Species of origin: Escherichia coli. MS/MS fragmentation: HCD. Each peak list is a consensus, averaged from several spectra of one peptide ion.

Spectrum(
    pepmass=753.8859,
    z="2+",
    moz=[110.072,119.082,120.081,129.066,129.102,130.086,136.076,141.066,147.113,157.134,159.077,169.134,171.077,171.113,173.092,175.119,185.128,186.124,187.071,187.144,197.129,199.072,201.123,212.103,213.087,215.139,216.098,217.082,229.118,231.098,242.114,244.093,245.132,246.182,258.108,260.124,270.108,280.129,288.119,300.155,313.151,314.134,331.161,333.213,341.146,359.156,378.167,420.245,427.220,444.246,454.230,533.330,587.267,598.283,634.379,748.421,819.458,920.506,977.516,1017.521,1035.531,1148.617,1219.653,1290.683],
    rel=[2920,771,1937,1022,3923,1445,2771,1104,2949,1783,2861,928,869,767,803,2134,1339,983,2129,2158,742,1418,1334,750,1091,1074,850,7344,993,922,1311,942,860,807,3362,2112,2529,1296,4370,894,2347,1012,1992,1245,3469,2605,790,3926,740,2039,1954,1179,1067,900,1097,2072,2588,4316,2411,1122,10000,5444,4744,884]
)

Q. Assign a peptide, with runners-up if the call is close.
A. TN[+0.9840]AALDTANTISSVK
Probability: 99%
Alternative assignments: none

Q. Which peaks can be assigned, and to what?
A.
1035.53	y10
217.08	b2
1148.62	y11
1219.65	y12
288.12	b3
920.51	y9
420.25	y4
129.10	y1-H2O
341.15	b4-H2O
258.11	internal N[+0.9840]AA
147.11	y1
159.08	internal N[+0.9840]A-CO
359.16	b4
819.46	y8
270.11	b3-H2O
187.14	internal TI-CO
187.07	internal N[+0.9840]A
260.12	a3
748.42	y7
331.16	a4
454.23	b5-H2O
157.13	internal AL-CO
130.09	y1-NH3
199.07	b2-H2O
185.13	internal AL
201.12	internal IS
333.21	y3
533.33	y5
1017.52	y10-H2O
634.38	y6
215.14	internal TI
587.27	b6
229.12	internal LD
300.16	internal ALD
1290.68	y13
216.10	internal NT
246.18	y2
173.09	internal TA
197.13	internal TI-H2O